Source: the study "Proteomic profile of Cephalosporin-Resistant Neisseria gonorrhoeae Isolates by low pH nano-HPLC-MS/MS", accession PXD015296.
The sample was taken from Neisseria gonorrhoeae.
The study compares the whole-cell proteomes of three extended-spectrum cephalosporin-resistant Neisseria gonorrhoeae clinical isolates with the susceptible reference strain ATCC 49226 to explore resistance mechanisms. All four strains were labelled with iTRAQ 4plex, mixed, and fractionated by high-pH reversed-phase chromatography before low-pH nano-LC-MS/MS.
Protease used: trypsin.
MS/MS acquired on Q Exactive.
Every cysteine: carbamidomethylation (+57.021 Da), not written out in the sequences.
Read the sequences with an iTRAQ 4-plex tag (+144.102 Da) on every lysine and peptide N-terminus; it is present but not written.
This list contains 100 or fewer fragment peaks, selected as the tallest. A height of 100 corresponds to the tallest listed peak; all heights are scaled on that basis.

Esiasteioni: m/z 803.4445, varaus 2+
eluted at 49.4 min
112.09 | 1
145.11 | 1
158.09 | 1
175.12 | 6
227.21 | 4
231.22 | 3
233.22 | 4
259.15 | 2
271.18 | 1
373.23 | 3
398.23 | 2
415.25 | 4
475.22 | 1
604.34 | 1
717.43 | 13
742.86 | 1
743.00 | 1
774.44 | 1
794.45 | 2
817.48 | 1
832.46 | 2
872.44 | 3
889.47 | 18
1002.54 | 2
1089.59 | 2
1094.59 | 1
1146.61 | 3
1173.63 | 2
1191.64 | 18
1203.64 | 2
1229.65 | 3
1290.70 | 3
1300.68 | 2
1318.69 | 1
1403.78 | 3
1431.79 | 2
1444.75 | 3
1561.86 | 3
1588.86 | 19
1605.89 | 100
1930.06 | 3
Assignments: 175.12 (y1 +R), 604.34 (y6), 717.43 (y7 +I), 832.46 (y8 +D), 1094.59 (y10 +YV), 1191.64 (y11 +P), 259.15 (b1 +N), 415.25 (b2 +R), 774.44 (b5 +PYV), 889.47 (b6 +D), 1002.54 (b7 +I), 1089.59 (b8 +S), 1146.61 (b9 +G), 1318.69 (b11 +TA), 158.09 (y1-NH3), 271.18 (y2-NH3), 1173.63 (y11-H2O), 398.23 (b2-NH3), 872.44 (b6-NH3), 1229.65 (b10-H2O), 1300.68 (b11-H2O), 1290.70 (a11), 794.45 (parent-H2O++), 1605.89 (parent), 475.22 (internal PYVD), 112.09 (imm(R-NH3)), 145.11 (whole tag)
Candidate sequences:
  NRPYVDISGTALR [high, 99%]
Modified residues: only the fixed ones
Theoretical neutral mass: 1604.8756 Da
Mass error: -0.7 ppm
Cleavages seen: 10 of 12
Neutral mass: 1604.874 Da
Order not shown by the fragments: Y4-V5, T10-A11